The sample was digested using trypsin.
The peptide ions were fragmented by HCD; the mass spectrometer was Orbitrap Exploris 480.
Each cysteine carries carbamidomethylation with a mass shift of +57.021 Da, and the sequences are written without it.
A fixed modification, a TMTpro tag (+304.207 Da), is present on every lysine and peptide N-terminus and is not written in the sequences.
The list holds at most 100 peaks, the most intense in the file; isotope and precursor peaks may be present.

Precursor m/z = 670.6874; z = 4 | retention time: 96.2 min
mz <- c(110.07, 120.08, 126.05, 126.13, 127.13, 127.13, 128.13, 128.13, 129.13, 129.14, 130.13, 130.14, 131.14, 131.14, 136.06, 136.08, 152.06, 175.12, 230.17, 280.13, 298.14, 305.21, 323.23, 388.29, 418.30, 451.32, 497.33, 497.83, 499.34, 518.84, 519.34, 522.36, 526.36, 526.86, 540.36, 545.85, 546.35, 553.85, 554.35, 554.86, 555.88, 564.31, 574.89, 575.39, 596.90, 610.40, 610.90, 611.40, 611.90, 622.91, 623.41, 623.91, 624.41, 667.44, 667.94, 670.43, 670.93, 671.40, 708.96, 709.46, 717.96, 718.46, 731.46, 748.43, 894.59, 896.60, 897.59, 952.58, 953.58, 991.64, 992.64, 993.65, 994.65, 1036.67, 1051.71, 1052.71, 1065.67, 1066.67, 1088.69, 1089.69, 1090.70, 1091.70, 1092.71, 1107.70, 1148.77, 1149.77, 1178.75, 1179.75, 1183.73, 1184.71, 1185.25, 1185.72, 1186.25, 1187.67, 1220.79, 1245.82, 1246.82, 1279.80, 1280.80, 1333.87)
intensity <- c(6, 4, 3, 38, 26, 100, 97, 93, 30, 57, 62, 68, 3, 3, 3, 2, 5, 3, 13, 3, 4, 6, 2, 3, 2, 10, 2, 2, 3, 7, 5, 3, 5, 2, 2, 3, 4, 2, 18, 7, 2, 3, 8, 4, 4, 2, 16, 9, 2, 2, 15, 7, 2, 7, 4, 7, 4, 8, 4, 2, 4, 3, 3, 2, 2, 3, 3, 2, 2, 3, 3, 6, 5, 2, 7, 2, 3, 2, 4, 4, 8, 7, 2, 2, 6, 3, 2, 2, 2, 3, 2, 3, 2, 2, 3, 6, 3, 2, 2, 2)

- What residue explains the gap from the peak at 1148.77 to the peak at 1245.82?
  For a gap of 97.05, the match is proline (P), with residue mass 97.05.

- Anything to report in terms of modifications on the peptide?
  Nope.

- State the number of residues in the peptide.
  It contains 14 residues.

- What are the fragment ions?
  y1+ = 451.32, y4+ = 1051.71, y4++ = 526.36, y5+ = 1148.77, y5++ = 574.89, y6+ = 1245.82, y6++ = 623.41, b4+ = 1036.67, b4++ = 518.84, b5+ = 1107.70, b5++ = 554.35, b6+ = 1220.79, b6++ = 610.90, b7+ = 1333.87, b7++ = 667.44, b8++ = 717.96, b8-H2O++ = 708.96, intact tag = 305.21, reporter ion = 126.13, reporter ion = 127.13, reporter ion = 127.13, reporter ion = 128.13, reporter ion = 128.13, reporter ion = 129.13, reporter ion = 129.14, reporter ion = 130.13, reporter ion = 130.14, reporter ion = 131.14, reporter ion = 131.14, b4++ M+1 = 519.34, y4++ M+1 = 526.86, b5++ M+1 = 554.86, y5++ M+1 = 575.39, b6++ M+1 = 611.40, b6++ M+2 = 611.90, y6++ M+1 = 623.91, y6++ M+2 = 624.41, b7++ M+1 = 667.94, b8-H2O++ M+1 = 709.46, b8++ M+1 = 718.46, y4+ M+1 = 1052.71, y5+ M+1 = 1149.77, y6+ M+1 = 1246.82

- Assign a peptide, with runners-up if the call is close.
  GKLEAIITPPPAKK [0.99]

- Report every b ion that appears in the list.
  b4, b5, b6, b7 and b8.

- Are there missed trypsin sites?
  2, on the C-terminal side of K2 and K13.

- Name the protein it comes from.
  Core histone macro-H2A.1 (MACROH2A1, O75367), residues 122 to 135.

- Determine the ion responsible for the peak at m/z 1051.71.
  The ion observed at m/z 1051.71 is y4+. It represents the last 4 residues (PAKK), charge 1+.